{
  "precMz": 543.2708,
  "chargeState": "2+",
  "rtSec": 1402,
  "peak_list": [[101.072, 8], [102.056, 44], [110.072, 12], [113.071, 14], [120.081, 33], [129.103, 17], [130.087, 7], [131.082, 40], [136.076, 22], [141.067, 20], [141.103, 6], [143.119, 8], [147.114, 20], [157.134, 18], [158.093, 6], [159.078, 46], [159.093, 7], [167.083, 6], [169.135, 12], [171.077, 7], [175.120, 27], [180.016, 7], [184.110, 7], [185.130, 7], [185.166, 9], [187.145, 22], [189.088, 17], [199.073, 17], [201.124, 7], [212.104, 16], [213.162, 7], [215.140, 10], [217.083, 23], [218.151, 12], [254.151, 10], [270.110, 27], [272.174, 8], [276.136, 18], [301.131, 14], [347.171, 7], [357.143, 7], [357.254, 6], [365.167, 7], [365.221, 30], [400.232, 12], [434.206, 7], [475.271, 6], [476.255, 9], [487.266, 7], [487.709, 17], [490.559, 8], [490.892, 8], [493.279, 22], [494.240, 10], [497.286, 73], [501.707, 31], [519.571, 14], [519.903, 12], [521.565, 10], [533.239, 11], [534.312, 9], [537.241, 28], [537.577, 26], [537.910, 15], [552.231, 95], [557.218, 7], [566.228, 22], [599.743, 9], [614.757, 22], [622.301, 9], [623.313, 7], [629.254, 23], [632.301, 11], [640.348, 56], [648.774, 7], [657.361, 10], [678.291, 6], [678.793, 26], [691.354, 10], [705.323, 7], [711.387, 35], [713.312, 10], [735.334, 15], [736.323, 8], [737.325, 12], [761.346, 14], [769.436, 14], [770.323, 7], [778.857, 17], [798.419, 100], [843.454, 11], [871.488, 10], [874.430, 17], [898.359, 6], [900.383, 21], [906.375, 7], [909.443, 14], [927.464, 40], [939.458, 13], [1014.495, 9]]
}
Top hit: ASESAFQFAK (prob. 0.99)
Explained intensity: 37%; Bond coverage: 9 of 9; From protein: Universal stress protein (C3Y92_14615, A0A4P6I3D2); Order taken from the database: none
Fragment matches: 101.07 Q immonium, 102.06 E immonium, 120.08 F immonium, 129.10 y1-H2O, 130.09 y1-NH3, 131.08 a2, 141.07 b2-H2O, 147.11 y1, 159.08 b2, 201.12 y2-NH3, 218.15 y2, 270.11 b3-H2O, 347.17 internal AFQ, 357.14 b4-H2O, 365.22 y3, 434.21 internal SAFQ, 475.27 y4-H2O, 476.26 y4-NH3, 493.28 y4, 494.24 internal AFQF, 640.35 y5, 711.39 y6, 798.42 y7, 909.44 y8-H2O, 927.46 y8, 1014.50 y9

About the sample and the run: The digesting enzyme was trypsin. The spectra come from Orbitrap Exploris 480, and fragmentation was by HCD.